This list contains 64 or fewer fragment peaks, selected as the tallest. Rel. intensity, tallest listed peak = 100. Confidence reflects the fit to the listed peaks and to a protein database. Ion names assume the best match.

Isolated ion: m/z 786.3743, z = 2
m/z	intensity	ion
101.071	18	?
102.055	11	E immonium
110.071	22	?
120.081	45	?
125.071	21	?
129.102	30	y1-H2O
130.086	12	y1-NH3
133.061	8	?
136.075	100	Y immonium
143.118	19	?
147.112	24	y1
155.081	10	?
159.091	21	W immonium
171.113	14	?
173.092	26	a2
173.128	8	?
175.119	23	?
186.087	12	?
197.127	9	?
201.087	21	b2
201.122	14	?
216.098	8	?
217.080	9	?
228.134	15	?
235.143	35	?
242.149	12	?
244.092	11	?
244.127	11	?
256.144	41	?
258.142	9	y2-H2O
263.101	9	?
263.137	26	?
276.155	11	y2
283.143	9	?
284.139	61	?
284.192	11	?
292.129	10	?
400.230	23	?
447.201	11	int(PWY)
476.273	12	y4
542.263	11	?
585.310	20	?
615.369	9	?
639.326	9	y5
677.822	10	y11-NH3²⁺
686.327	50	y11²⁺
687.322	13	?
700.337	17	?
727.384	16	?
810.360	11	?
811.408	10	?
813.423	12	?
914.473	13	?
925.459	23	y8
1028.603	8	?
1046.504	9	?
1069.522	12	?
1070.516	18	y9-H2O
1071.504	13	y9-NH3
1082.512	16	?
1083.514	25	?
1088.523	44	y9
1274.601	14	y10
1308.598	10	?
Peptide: AEPWYNTAYSLEK (99%)
Elemental formula: C73H102N16O23; Error: +2.3 ppm; Backbone bonds with an ion: 8 of 12; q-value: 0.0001; Precursor neutral mass: 1570.734 Da

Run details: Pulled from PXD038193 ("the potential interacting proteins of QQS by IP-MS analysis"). Material from Arabidopsis thaliana was analysed. Sample conditions: material: anthers; time: flower stage 12-15; genotype: wild type; extract: anti-FLAG immunoprecipitation. The proteins were cleaved with trypsin. These are HCD spectra acquired on LTQ.